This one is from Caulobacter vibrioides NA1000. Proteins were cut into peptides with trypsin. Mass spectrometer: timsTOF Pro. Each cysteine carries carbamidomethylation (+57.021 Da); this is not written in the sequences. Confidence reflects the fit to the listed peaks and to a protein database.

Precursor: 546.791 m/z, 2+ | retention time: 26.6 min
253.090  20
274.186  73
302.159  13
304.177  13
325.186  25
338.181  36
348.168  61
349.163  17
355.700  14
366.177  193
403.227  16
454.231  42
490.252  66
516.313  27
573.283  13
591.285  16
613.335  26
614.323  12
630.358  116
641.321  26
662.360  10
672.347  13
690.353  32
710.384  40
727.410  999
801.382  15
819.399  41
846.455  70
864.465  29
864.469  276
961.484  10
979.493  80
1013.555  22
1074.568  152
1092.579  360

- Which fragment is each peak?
  274.186 is y2+ +VR | 403.227 is y3+ +E | 516.313 is y4+ +I | 630.358 is y5+ +N | 727.410 is y6+ +P | 864.469 is y7+ +H | 979.493 is y8+ +D | 490.252 is y8++ | 366.177 is b3+ +LDH | 690.353 is b6+ +PNI | 819.399 is b7+ +E | 613.335 is y5-NH3+ | 710.384 is y6-NH3+ | 846.455 is y7-H2O+ | 961.484 is y8-H2O+ | 348.168 is b3-H2O+ | 672.347 is b6-H2O+ | 801.382 is b7-H2O+ | 338.181 is a3+ | 662.360 is a6+ | 1092.579 is precursor+ | 325.186 is int PNI | 349.163 is int HPN | 454.231 is int PNIE

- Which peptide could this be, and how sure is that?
  * LDHPNIEVR	0.99

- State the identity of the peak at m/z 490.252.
  The signal at m/z 490.252 corresponds to y8++, namely the last 8 residues (DHPNIEVR), charge 2+.

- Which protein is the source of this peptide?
  UDP-galactopyranose mutase (CCNA_00465, A0A0H3C4Q9), residues 209 to 217.